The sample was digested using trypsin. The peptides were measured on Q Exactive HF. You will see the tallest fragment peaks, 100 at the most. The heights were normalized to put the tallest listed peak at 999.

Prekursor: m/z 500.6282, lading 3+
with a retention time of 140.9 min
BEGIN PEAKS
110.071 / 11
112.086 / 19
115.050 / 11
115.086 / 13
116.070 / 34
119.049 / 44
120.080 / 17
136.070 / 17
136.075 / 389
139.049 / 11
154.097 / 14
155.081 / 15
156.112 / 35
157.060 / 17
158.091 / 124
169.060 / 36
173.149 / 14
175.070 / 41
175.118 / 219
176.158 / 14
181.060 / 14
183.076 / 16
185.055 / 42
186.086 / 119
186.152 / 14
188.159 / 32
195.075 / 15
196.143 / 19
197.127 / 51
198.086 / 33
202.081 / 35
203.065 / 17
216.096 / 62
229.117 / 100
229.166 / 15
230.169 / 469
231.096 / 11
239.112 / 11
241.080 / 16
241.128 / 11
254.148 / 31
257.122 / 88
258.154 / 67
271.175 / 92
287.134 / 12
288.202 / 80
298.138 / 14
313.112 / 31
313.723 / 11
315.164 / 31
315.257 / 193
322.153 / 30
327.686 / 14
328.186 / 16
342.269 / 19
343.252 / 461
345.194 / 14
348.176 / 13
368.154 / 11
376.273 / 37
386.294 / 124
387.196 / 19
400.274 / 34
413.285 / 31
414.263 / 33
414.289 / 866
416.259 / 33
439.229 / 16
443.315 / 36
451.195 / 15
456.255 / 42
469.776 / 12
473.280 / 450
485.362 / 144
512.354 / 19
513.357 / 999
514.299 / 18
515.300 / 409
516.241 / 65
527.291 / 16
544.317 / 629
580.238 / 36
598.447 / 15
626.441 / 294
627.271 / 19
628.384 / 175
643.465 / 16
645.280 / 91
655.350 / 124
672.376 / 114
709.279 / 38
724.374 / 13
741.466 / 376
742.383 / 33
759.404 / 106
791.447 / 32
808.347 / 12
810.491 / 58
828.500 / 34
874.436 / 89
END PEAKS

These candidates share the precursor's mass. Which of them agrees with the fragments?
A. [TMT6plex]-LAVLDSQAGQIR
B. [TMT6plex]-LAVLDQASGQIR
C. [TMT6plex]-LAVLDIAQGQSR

Choice A ([TMT6plex]-LAVLDSQAGQIR). b and y ions that find a matching peak: 14 for A, 11 for B and 8 for C.

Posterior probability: 99%
Peak annotations: 513.357 -> b3, 414.289 -> b2, 544.317 -> y5, 230.169 -> cleaved tag, 343.252 -> b1, 473.280 -> y4, 741.466 -> b5, 626.441 -> b4, 175.118 -> y1, 315.257 -> a1, 485.362 -> a3, 386.294 -> a2, 158.091 -> y1-NH3, 655.350 -> y6-NH3, 186.086 -> GQ internal, 672.376 -> y6, 759.404 -> y7, 229.117 -> LD internal, 271.175 -> y2-NH3, 874.436 -> y8, 257.122 -> QAG internal, 288.202 -> y2, 216.096 -> SQ internal, 810.491 -> b6-H2O, 456.255 -> y4-NH3, 185.055 -> DS-H2O internal, 175.070 -> DS-CO internal, 828.500 -> b6, 198.086 -> SQ-H2O internal, 416.259 -> y3, 742.383 -> y7-NH3, 112.086 -> imm R-NH3, 203.065 -> DS internal, 527.291 -> y5-NH3, 328.186 -> VLD internal, 598.447 -> a4, 287.134 -> SQA internal